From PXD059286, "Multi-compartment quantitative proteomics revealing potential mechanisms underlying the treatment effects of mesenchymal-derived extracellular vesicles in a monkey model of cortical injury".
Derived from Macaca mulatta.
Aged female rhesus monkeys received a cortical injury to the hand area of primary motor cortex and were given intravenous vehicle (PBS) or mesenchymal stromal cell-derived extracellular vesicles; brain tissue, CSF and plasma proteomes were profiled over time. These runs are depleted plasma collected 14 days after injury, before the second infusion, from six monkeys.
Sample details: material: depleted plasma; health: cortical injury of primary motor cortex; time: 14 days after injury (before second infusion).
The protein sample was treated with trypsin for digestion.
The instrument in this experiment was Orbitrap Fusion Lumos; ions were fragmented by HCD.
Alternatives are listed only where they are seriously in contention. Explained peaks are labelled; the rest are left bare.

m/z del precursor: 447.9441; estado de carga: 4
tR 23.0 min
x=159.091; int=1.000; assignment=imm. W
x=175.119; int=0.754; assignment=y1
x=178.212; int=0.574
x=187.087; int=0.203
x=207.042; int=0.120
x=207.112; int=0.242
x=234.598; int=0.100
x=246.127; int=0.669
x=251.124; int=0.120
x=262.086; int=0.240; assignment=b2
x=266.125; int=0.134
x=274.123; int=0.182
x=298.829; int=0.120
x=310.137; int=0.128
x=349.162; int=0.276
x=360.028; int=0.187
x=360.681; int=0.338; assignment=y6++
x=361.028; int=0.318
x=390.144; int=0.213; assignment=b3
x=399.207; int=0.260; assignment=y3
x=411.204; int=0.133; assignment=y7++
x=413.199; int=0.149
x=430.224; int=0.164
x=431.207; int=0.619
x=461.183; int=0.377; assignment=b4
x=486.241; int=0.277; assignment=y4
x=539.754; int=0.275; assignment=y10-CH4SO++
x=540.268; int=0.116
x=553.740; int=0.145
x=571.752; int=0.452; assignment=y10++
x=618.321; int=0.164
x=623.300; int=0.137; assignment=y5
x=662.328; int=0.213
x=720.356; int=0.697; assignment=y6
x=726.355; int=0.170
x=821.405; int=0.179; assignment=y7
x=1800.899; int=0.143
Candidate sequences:
  TC(cam)QAWSSM(ox)TPHSHSR: 99%
Modified residues: carbamidomethylation on C2 and oxidation on M8; Cleavages seen: 10 of 14; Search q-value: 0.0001